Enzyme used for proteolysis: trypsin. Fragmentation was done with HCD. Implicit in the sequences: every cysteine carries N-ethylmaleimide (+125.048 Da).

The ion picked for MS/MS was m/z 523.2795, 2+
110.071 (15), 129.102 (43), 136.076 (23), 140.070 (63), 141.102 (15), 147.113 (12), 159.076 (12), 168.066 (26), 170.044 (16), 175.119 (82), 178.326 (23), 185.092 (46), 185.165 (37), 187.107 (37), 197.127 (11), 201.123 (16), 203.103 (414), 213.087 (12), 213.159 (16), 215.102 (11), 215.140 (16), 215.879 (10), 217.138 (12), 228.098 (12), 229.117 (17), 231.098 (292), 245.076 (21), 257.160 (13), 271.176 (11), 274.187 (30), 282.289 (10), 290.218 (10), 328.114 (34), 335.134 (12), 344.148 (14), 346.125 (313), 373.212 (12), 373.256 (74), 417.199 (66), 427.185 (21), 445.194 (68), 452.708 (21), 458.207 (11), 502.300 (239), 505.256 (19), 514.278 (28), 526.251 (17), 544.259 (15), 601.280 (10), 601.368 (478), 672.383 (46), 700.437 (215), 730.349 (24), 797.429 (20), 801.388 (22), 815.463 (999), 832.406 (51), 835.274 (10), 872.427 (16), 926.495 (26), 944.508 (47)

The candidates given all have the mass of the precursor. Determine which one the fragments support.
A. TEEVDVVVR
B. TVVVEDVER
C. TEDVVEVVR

Best fit: C
b and y ions matched in the spectrum: 6 for A, 3 for B and 12 for C.

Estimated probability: 99%
Annotated peaks: y1 (175.119), DV-CO internal (187.107), VE-CO internal (201.123), a2 (203.103), b2-H2O (213.087), DV internal (215.102), VE internal (229.117), b2 (231.098), ED internal (245.076), y2-NH3 (257.160), y2 (274.187), b3-H2O (328.114), EDV internal (344.148), b3 (346.125), y3 (373.256), a4 (417.199), b4-H2O (427.185), b4 (445.194), y4 (502.300), precursor-H2O++ (514.278), b5-H2O (526.251), b5 (544.259), y5 (601.368), y6 (700.437), y7 (815.463), y8-H2O (926.495), y8 (944.508)